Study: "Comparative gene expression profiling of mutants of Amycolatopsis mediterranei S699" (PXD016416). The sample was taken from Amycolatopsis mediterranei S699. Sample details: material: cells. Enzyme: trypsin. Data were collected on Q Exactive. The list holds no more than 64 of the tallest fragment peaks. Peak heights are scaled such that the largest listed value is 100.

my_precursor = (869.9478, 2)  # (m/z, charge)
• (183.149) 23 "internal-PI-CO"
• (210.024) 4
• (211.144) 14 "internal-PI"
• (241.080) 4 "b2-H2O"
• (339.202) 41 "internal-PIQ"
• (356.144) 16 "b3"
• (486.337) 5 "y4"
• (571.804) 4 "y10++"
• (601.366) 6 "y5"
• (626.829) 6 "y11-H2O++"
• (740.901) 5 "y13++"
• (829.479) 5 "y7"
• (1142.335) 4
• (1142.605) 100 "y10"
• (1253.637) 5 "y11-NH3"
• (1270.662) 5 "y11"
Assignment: (+42.01)-SEPIQPSELDDLVVR
Estimated confidence: secure
Also possible: n/a
PTMs: acetylation on the N-terminus; Chemical formula: C75H123N19O28; Monoisotopic mass: 1737.8785 Da; Matched intensity: 97%; Cleavages seen: 7 of 14; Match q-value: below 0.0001; Species: Amycolatopsis mediterranei; Precursor neutral mass: 1737.881 Da